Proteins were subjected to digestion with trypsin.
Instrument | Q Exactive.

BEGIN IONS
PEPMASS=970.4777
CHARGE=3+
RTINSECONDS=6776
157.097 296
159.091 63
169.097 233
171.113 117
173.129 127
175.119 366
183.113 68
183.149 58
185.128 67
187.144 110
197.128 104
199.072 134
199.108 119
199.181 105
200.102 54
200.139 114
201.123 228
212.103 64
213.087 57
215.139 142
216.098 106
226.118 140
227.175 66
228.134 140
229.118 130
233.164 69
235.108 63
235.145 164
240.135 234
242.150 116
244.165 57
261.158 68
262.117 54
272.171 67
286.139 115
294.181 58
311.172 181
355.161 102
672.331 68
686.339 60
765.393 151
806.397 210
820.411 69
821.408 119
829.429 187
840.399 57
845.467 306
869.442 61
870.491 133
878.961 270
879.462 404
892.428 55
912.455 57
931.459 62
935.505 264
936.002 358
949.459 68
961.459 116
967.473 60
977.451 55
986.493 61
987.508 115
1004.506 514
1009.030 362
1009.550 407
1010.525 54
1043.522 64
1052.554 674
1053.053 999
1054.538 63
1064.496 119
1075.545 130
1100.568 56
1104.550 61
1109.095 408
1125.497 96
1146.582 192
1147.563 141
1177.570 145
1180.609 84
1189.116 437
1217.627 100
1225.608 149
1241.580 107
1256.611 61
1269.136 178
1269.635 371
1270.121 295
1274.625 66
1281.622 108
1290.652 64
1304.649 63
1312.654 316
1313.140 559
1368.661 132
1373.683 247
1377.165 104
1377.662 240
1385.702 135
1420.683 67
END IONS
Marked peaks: 175.119 (y1), 845.467 (y7), 1373.683 (y12), 765.393 (y13++), 829.429 (y14++), 878.961 (y15++), 935.505 (y16++), 1009.030 (y17++), 1052.554 (y18++), 1109.095 (y19++), 1189.116 (y20++), 1269.136 (y21++), 1312.654 (y22++), 1377.165 (y23++), 157.097 (b2), 286.139 (b3), 820.411 (y14-H2O++), 1100.568 (y19-NH3++), 1180.609 (y20-NH3++), 1368.661 (y23-NH3++), 355.161 (b4-H2O), 879.462 (y15++ isotope), 936.002 (y16++ isotope), 1053.053 (y18++ isotope), 1269.635 (y21++ isotope), 1377.662 (y23++ isotope)
Rank 1: GVESC(+57.02)C(+57.02)LSFIVQRPTSNEPGFQLQR
Match confidence: near certain, 99%
Mass error: +5.2 ppm
Cleavages seen: 14 of 24
Order not shown by the fragments: G1-V2, P14-E18, P19-Q24